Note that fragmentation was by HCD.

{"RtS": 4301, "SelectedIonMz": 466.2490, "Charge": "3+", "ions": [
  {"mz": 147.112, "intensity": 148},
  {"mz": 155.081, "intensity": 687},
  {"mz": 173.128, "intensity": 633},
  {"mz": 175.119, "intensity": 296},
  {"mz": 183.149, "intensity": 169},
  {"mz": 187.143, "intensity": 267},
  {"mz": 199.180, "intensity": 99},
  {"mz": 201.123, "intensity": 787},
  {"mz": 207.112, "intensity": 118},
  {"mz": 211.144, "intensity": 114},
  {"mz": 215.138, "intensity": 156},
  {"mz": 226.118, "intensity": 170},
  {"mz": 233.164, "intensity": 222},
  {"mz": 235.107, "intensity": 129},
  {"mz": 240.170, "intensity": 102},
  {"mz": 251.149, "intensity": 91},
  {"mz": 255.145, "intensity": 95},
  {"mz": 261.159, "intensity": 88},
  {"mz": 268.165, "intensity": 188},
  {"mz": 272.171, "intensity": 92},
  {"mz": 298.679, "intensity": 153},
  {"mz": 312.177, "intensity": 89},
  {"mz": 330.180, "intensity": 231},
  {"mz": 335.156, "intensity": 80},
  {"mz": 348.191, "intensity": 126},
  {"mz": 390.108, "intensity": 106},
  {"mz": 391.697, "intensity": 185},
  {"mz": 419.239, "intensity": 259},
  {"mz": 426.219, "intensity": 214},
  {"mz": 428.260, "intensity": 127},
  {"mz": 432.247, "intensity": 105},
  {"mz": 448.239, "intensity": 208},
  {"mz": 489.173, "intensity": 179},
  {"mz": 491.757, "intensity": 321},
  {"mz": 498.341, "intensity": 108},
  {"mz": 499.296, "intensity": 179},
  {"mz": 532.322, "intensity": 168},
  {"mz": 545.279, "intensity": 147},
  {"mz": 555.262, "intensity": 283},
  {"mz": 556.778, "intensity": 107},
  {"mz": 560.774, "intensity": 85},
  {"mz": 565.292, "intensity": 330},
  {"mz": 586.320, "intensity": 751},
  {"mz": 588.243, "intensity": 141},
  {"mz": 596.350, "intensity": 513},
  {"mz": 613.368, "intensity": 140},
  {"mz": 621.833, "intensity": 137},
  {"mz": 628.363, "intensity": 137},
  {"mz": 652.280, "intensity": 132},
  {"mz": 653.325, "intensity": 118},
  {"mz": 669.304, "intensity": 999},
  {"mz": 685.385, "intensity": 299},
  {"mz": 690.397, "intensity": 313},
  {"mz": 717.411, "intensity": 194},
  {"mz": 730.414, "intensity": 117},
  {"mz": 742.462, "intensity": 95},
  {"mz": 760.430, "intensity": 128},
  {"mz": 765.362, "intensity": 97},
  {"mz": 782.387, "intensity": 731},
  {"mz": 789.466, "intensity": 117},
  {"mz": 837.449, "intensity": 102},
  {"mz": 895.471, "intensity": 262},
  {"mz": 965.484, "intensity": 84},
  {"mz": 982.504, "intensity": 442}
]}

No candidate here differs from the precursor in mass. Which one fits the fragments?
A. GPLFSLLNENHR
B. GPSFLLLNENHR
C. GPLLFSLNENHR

A
Matching the b and y ions to the spectrum gives 16 for A, 12 for B and 12 for C.

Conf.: 0.99
What each peak is: 175.119 [y1], 312.177 [y2], 426.219 [y3], 555.262 [y4], 669.304 [y5], 335.156 [y5++], 782.387 [y6], 391.697 [y6++], 895.471 [y7], 448.239 [y7++], 982.504 [y8], 491.757 [y8++], 565.292 [y9++], 621.833 [y10++], 155.081 [b2], 268.165 [b3], 652.280 [y5-NH3], 765.362 [y6-NH3], 965.484 [y8-NH3], 556.778 [y9-NH3++], 240.170 [a3], 173.128 [int(SL-CO)], 183.149 [int(PL-CO)], 201.123 [int(SL)], 207.112 [int(FS-CO)], 211.144 [int(PL)], 233.164 [int(LF-CO)], 235.107 [int(FS)], 261.159 [int(LF)], 330.180 [int(LFS-H2O)], 348.191 [int(LFS)]